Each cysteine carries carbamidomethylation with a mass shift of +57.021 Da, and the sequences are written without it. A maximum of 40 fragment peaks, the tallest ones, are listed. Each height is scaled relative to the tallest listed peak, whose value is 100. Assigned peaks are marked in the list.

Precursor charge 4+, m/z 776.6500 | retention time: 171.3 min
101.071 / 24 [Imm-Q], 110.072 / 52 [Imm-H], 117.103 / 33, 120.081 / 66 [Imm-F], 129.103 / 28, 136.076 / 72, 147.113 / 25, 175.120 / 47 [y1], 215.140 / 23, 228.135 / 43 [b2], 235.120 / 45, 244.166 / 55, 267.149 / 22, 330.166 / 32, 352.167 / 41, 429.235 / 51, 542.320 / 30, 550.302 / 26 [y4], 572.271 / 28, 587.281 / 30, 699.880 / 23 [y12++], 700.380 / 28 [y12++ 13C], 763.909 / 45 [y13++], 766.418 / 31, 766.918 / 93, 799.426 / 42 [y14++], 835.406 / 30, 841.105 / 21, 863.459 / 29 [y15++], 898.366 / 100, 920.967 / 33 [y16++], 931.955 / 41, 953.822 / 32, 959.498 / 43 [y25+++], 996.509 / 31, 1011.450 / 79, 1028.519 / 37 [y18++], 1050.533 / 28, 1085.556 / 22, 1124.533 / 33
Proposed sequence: VQEQVHTLLSQDQAQAARLPPQDFLDR
Reliability: 90%
PTMs: none
Theoretical neutral mass: 3102.5847 Da
Mass error: -4.4 ppm
Matched intensity: 34%
Backbone bonds with an ion: 9 of 26
Protein match: Cytoskeleton-associated protein 4 (CKAP4, Q07065)
Protein positions: 506-532
Species: Homo sapiens
Neutral mass: 3102.571 Da
Residues the ladder does not order: V1-Q2, E3-L9, S10-Q11, A16-D23, F24-D26

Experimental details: organism=Homo sapiens. Experimental condition: material: cells; extract: HLA class I bound peptides (immunoprecipitation); fraction: SCX fraction 2. Dissociation method: HCD.